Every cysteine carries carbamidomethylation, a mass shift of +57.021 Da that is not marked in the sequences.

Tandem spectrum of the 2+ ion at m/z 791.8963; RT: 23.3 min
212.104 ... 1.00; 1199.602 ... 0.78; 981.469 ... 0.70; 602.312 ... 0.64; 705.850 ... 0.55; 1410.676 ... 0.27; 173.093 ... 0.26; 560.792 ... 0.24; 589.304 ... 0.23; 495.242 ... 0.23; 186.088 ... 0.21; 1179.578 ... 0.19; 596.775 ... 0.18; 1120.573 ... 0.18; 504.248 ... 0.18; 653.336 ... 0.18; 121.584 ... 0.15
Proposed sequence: TAPNPDRTQPTIGGAS
Conf.: probable
Theoretical neutral mass: 1581.7747 Da
Precursor mass error: +2.1 ppm
Intensity explained: 75%
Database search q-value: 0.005
Protein: Ribosomal RNA small subunit methyltransferase H (rsmH, Q0RNP9)
Location: 310-325
Taxon: Frankia alni
Precursor neutral mass: 1581.778 Da
Interpreted peaks: 173.093: b2+; 186.088: internal-GGA; 212.104: internal-PN; 602.312: y7+; 705.850: y14++; 981.469: b9+; 1179.578: b11+; 1199.602: y12+; 1410.676: y14+

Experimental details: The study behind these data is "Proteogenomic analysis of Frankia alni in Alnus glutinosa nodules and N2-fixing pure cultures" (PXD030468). Sample: Frankia alni. Sample details: strain: ACN14a. Proteins were cut into peptides with trypsin. The instrument in this experiment was Q Exactive HF.